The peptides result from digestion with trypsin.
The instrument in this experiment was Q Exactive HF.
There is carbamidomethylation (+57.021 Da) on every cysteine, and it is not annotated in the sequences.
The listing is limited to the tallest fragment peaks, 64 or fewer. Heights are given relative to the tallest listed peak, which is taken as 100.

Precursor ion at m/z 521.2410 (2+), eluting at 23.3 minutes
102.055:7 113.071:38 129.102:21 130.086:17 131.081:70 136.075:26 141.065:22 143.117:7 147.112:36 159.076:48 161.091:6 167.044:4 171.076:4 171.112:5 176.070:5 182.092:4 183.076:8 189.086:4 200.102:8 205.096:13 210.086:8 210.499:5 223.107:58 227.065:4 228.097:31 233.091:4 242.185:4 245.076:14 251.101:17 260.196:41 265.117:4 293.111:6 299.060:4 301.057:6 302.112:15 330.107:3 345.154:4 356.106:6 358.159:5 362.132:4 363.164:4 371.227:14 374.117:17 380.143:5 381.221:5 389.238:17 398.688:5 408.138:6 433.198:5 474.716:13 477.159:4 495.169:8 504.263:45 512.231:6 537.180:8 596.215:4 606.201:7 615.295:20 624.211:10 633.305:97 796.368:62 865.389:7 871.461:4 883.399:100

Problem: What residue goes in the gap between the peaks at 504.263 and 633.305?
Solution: Between the peaks lies a gap of 129.042, matching glutamate (E), for which the residue mass is 129.043.

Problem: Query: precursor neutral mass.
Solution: 1040.467 Da, from (m/z − 1.00728) × 2.

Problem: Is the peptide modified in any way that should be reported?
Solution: No.

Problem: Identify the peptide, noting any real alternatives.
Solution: GTSYEDELK (near certain, 99%)

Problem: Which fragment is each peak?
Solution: [(102.055, "imm(E)"), (129.102, "y1-H2O"), (130.086, "y1-NH3"), (131.081, "a2"), (136.075, "imm(Y)"), (141.065, "b2-H2O"), (147.112, "y1"), (159.076, "b2"), (161.091, "internal TS-CO"), (171.076, "internal TS-H2O"), (189.086, "internal TS"), (223.107, "internal SY-CO"), (227.065, "internal ED-H2O"), (228.097, "b3-H2O"), (233.091, "internal SY-H2O"), (242.185, "y2-H2O"), (245.076, "internal ED"), (251.101, "internal SY"), (260.196, "y2"), (265.117, "internal YE-CO"), (293.111, "internal YE"), (356.106, "internal EDE-H2O"), (358.159, "internal DEL"), (362.132, "internal SYE-H2O"), (371.227, "y3-H2O"), (374.117, "internal EDE"), (380.143, "internal SYE"), (389.238, "y3"), (398.688, "y6^2+"), (408.138, "internal YED"), (433.198, "y7-H2O^2+"), (495.169, "internal SYED"), (504.263, "y4"), (512.231, "p-H2O^2+"), (537.180, "internal YEDE"), (615.295, "y5-H2O"), (633.305, "y5"), (796.368, "y6"), (865.389, "y7-H2O"), (883.399, "y7")]

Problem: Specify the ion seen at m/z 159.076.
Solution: It is b2 at m/z 159.076: the first 2 residues (GT), charge 1+.

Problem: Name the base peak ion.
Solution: Identity of m/z 883.399: y7 - the last 7 residues (SYEDELK), charge 1+.

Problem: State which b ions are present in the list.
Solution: b2.